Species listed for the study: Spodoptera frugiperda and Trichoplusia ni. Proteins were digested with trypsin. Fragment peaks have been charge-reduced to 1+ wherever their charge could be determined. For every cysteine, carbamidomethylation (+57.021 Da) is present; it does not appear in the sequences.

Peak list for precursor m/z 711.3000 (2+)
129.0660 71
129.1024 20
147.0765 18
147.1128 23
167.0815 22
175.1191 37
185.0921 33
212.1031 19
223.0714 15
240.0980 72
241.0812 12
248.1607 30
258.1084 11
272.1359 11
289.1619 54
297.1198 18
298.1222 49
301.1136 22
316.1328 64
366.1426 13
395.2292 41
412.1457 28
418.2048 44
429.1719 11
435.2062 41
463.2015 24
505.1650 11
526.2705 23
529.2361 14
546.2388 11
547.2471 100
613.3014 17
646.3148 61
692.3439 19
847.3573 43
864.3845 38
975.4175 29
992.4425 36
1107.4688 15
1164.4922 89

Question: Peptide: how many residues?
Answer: Peptide length = 11 residues.

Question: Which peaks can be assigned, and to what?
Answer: 175.1191 (y(1)+); 240.0980 (b(2)-H2O+); 241.0812 (b(2)-NH3+); 258.1084 (b(2)+); 272.1359 (y(2)-NH3+); 289.1619 (y(2)+); 297.1198 (b(3)-H2O+); 301.1136 (int. QGD); 412.1457 (b(4)-H2O+); 418.2048 (y(3)+); 429.1719 (int. QGDQ); 529.2361 (y(4)-H2O+); 547.2471 (y(4)+); 646.3148 (y(5)+); 847.3573 (y(6)-NH3+); 864.3845 (y(6)+); 975.4175 (y(7)-NH3+); 992.4425 (y(7)+); 1107.4688 (y(8)+); 1164.4922 (y(9)+)

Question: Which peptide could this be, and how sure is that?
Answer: EQGDQW(diox)VEENR (prob. 90%)